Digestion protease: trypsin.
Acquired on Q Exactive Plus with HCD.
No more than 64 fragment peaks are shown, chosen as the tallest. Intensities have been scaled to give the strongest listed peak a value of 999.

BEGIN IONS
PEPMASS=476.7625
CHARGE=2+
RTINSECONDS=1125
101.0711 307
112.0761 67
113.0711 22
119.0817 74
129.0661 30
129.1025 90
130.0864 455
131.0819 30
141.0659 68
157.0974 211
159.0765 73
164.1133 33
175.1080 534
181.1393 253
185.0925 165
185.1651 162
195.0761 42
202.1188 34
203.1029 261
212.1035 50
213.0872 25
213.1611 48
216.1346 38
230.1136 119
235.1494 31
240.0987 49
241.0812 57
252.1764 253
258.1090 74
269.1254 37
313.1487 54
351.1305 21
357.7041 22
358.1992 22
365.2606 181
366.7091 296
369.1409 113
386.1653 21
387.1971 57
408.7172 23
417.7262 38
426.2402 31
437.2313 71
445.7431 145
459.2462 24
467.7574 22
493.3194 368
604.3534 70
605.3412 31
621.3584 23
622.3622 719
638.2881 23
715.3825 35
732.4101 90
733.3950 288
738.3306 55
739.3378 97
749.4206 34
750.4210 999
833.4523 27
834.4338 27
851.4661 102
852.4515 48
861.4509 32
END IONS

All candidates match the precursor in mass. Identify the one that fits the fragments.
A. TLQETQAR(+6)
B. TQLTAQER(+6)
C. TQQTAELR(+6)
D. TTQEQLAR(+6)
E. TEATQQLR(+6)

TTQEQLAR(+6) (D).

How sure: confident, 99%
Fragment ions: imm(Q) 101.07, y1-17 164.11, a2 175.11, y1 181.14, b2-18 185.09, internal TQ-28 202.12, b2 203.10, internal TQ-18 212.10, internal TQ 230.11, y2-17 235.15, internal QE-18 240.10, y2 252.18, internal QE 258.11, b3-18 313.15, y3 365.26, y6-18^2 366.71, internal QEQ 386.17, y7-17^2 417.73, y7^2 426.24, prec-18^2 467.76, y4 493.32, y5-18 604.35, y5-17 605.34, y5 622.36, y6-18 732.41, y6-17 733.40, y6 750.42, y7-18 833.45, y7 851.47